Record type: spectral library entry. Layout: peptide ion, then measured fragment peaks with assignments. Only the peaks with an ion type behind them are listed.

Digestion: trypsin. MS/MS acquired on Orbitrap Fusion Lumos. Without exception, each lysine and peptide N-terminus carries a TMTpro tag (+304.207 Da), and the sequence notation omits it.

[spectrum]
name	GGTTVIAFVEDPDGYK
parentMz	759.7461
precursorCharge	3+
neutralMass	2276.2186
|peak_mz|INTENSITY|annotation|
|:---|:---|:---|
|120.0805|15|immonium F|
|213.0861|7|int(DP)|
|219.1115|6|int(AF)|
|270.1068|6|int(PDG)|
|305.2144|6|cleaved tag|
|344.1447|6|int(VED)|
|442.2444|10|y5(2+)|
|442.7466|11|y5(2+) iso1|
|451.3188|50|y1|
|603.3441|21|b4-18|
|614.3823|9|y2|
|621.3506|36|b4|
|671.4026|34|y3|
|692.4217|5|a5|
|702.4073|6|b5-18|
|720.4196|100|b5|
|786.4299|16|y4|
|833.5020|29|b6|
|883.4804|49|y5|
|904.5394|45|b7|
|998.5143|11|y6|
|1051.6040|9|b8|
|1127.5524|6|y7|
Probability: 99%

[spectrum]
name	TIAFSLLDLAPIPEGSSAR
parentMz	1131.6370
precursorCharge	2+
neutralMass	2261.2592
|peak_mz|INTENSITY|annotation|
|:---|:---|:---|
|305.2144|21|cleaved tag|
|406.2603|70|b1|
|477.2408|34|y5|
|519.3444|47|b2|
|590.3809|43|b3|
|686.3115|15|y7-17|
|703.3354|42|y7|
|737.4496|39|b4|
|824.4834|30|b5|
|913.4708|47|y9|
|937.5709|25|b6|
|984.5086|21|y10|
|1050.6515|17|b7|
|1097.5912|100|y11|
|1123.1241|13|parent-17(2+)|
|1165.6792|43|b8|
|1212.6187|19|y12|
|1278.7665|24|b9|
|1349.7999|26|b10|
|1525.8162|21|y15|
|1526.8182|31|y15 iso1|
|1672.8828|23|y16|
Probability: 99%

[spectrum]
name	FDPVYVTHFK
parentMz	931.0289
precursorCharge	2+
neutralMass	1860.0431
|peak_mz|INTENSITY|annotation|
|:---|:---|:---|
|305.2155|22|cleaved tag|
|451.3193|44|y1|
|452.2839|32|b1|
|567.3093|100|b2|
|598.3875|22|y2|
|735.4454|40|y3|
|763.4266|14|b4|
|836.4955|43|y4|
|926.4933|26|b5|
|1025.5624|16|b6|
|1098.6201|14|y6|
|1294.7513|50|y8|
Probability: 99%

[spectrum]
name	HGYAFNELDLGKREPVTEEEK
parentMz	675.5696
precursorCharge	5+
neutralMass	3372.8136
|peak_mz|INTENSITY|annotation|
|:---|:---|:---|
|120.0806|17|immonium F|
|136.0754|32|immonium Y|
|221.6400|29|b1(2+)|
|250.1509|42|b2(2+)|
|305.2140|10|cleaved tag|
|331.6824|84|b3(2+)|
|367.2011|100|b4(2+)|
|440.7349|12|b5(2+)|
|442.2735|23|b1|
|451.3200|32|y1|
|497.7563|17|b6(2+)|
|499.2947|61|b2|
|562.2781|22|b7(2+)|
|580.3623|20|y2|
|634.3631|8|a3|
|662.3580|30|b3|
|709.4052|14|y3|
|713.4025|30|y13(3+)|
|733.3945|33|b4|
|751.0966|34|y14(3+)|
|794.1112|28|y15(3+)|
|832.1255|55|y16(3+)|
|880.4669|10|b5|
|881.1478|31|y17(3+)|
|904.8273|22|y18(3+)|
Probability: 99%

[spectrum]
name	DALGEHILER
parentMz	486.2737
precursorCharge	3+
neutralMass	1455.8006
|peak_mz|INTENSITY|annotation|
|:---|:---|:---|
|110.0709|74|immonium H|
|158.0918|6|y1-17|
|175.1183|36|y1|
|223.1544|14|int(HI-28)|
|249.0969|6|int(EH-18)|
|251.1492|10|int(HI)|
|267.1077|6|int(EH)|
|287.1341|6|y2-17|
|304.1603|13|y2|
|305.2135|6|cleaved tag|
|324.1291|14|int(GEH)|
|334.1967|42|y5(2+)|
|389.7119|6|y6-18(2+)|
|417.2442|74|y3|
|420.2399|55|b1|
|427.2280|10|y7(2+)|
|463.2827|14|a2|
|464.2448|41|b6(2+)|
|491.2767|87|b2|
|519.2875|6|y9(2+)|
|530.3276|100|y4|
|576.3675|8|a3|
|604.3608|27|b3|
|661.3820|46|b4|
|667.3860|49|y5|
|762.4276|17|a5|
|790.4239|76|b5|
|796.4285|13|y6|
|853.4492|60|y7|
|966.5339|18|y8|
|1037.5685|16|y9|
Probability: 99%

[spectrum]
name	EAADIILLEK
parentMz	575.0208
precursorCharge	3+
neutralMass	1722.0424
|peak_mz|INTENSITY|annotation|
|:---|:---|:---|
|305.2149|4|cleaved tag|
|434.2556|14|b1|
|451.3195|35|y1|
|505.2946|7|b2|
|548.3413|5|a3|
|562.3530|6|y2-18|
|580.3624|49|y2|
|691.3575|100|b4|
|693.4465|32|y3|
|776.4442|6|a5|
|804.4418|94|b5|
|806.5298|12|y4|
|917.5255|32|b6|
|1030.6111|6|b7|
Probability: 99%